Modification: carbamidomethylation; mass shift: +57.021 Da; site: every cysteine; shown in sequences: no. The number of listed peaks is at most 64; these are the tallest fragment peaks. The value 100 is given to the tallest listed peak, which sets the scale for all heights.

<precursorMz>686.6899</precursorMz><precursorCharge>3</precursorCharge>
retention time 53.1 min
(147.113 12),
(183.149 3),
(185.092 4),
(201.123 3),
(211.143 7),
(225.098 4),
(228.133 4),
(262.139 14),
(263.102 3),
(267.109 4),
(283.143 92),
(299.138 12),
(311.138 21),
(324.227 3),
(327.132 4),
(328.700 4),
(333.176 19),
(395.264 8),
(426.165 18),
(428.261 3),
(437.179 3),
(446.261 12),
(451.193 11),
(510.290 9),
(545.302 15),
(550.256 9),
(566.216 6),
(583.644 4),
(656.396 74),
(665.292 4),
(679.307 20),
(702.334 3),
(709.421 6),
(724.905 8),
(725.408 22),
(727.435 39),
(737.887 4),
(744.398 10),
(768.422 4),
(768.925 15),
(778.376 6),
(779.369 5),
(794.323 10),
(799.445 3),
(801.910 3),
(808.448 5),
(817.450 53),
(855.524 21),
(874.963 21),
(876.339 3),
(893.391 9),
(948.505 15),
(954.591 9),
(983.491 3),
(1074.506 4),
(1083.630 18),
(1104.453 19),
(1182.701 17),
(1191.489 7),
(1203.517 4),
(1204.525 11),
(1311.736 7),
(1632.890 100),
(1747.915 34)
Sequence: YFDPSHEVEVKAPLLADK (99%)
Calculated monoisotopic mass: 2057.0470 Da
Bond coverage: 15 of 17
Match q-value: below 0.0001
From protein: Nuclear segregation protein (SMACR_01685, A0A8S9A1Y0)
Organism: Sordaria macrospora
Measured neutral mass: 2057.048 Da
Identified fragments:
y1 147.113
internal PL-CO 183.149
internal PS 185.092
internal PL 211.143
internal SH 225.098
y2 262.139
internal FD 263.102
internal HE 267.109
a2 283.143
b2 311.138
internal PLL 324.227
y6++ 328.700
y3 333.176
internal APLL 395.264
b3 426.165
y8++ 428.261
internal DPSH 437.179
y4 446.261
internal PSHE 451.193
internal PLLAD 510.290
internal PSHEV 550.256
y6 656.396
y7-H2O 709.421
y13++ 724.905
y7 727.435
y14++ 768.422
y8 855.524
b7 876.339
y9 954.591
y10 1083.630
b9 1104.453
y11 1182.701
b10 1203.517
y12 1311.736
y15 1632.890
y16 1747.915

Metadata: Origin (species): Sordaria macrospora. Recorded for this sample: strain: R19027 (wild type); genotype: wild type; genome: PRJNA391581; material: mycelium; time: 7 days; medium: BMM liquid medium; method: trypsin digestion, pH 8. Protease: trypsin.